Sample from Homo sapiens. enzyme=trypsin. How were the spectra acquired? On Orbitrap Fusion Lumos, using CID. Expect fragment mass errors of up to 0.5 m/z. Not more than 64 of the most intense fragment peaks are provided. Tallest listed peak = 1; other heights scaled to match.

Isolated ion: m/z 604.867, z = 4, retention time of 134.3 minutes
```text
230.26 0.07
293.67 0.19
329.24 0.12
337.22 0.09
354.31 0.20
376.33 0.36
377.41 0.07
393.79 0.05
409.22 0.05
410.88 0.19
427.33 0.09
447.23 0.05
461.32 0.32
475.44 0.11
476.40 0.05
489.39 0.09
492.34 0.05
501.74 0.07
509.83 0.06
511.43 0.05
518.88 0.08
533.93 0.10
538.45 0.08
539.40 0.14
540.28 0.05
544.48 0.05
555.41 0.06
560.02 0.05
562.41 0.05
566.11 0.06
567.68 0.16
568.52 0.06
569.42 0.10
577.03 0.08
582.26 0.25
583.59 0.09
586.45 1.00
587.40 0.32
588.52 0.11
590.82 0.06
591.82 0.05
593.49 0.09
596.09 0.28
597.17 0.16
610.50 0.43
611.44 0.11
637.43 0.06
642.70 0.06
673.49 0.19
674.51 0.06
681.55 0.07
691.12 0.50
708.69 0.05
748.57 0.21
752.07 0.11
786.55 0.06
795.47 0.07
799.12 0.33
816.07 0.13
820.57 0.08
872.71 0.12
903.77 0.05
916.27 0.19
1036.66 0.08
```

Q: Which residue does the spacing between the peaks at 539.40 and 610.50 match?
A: Observed difference: 71.10. Matching residue: alanine (A). Residue mass: 71.04.

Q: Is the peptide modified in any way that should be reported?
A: Affirmative: a TMT 6/10/11-plex tag on the N-terminus and a TMT 6/10/11-plex tag on K18.

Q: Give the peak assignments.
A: y1 +K(tmt) at 376.33, y2 +L at 489.39, y3 +P at 586.45, y3(2+) at 293.67, y4 +S at 673.49, y4(2+) at 337.22, y5 +L at 786.55, y5(2+) at 393.79, y10(2+) at 691.12, y11(2+) +D at 748.57, y12(2+) +T at 799.12, b1 +(tmt)-V at 329.24, b3 +PL at 539.40, b4 +A at 610.50, b5(2+) +P at 354.31, b6 +I at 820.57, b6(2+) at 410.88, b7(2+) +T at 461.32, b8 +D at 1036.66, b8(2+) at 518.88, b9(2+) +P at 567.68, b12(2+) +QQL at 752.07, b13(2+) +Q at 816.07, b14(2+) +L at 872.71, b15(2+) +S at 916.27, y3-NH3 at 569.42, a3 at 511.43, y1 isotope at 377.41, b3 isotope at 540.28, y3 isotope at 587.40, b4 isotope at 611.44, y4 isotope at 674.51

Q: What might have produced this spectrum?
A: (tmt)-VPLAPITDPQQLQLSPLK(tmt) - 0.99

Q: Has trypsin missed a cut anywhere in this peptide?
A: There are none.

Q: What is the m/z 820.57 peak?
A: The peak at m/z 820.57 is assigned to b6, which represents the first 6 residues (VPLAPI), charge 1+.